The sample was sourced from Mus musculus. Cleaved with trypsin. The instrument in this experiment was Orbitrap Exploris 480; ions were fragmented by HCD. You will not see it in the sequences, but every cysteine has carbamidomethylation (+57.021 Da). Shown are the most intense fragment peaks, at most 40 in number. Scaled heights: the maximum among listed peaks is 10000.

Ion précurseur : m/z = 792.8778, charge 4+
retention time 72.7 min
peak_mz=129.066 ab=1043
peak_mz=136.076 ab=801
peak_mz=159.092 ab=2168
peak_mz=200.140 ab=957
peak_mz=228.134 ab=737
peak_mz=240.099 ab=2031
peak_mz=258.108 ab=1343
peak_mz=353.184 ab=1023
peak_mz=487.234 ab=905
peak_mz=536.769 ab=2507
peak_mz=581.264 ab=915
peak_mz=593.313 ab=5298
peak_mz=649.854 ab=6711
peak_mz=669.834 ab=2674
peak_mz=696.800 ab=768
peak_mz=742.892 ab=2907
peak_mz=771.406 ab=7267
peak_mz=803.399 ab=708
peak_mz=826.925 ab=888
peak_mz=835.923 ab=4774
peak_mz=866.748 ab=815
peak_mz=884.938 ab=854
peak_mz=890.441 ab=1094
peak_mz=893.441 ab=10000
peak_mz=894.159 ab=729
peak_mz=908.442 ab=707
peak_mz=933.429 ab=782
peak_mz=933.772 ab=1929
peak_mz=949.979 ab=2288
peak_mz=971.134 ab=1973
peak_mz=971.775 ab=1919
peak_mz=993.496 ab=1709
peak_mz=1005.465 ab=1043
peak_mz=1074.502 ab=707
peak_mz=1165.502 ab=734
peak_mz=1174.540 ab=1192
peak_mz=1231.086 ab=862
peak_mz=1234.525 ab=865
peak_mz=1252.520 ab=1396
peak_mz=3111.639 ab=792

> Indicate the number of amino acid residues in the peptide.
Peptide length = 28 residues.

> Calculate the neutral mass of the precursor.
Mass (neutral) 3167.482 Da, computed as (m/z − 1.00728) × 4.

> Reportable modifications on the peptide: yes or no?
None.

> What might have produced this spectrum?
  EQLAEHLSDCSLDEGWLLVCRPAEGGAR (0.99)

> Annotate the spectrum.
129.066 -> GA internal, 159.092 -> imm. W, 240.099 -> b2-H2O+, 258.108 -> b2+, 353.184 -> b3-H2O+, 487.234 -> y9++, 536.769 -> y10++, 593.313 -> y11++, 649.854 -> y12++, 742.892 -> y13++, 771.406 -> y14++, 803.399 -> b7-H2O+, 826.925 -> y15-H2O++, 835.923 -> y15++, 866.748 -> y23+++, 884.938 -> y16-NH3++, 890.441 -> b8-H2O+, 893.441 -> y16++, 908.442 -> b8+, 933.429 -> y25+++, 949.979 -> y17++, 971.134 -> y26+++, 993.496 -> y18++, 1005.465 -> b9-H2O+, 1165.502 -> b10-H2O+, 1174.540 -> y21++, 1231.086 -> y22++, 1252.520 -> b11-H2O+

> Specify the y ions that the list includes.
y9, y10, y11, y12, y13, y14, y15, y16, y17, y18, y21, y22, y23, y25 and y26.

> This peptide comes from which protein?
E3 ubiquitin-protein ligase HECTD3 (Hectd3, Q3U487), residues 124 to 151.

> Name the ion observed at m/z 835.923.
At m/z 835.923: y15++, corresponding to the last 15 residues (EGWLLVCRPAEGGAR), charge 2+.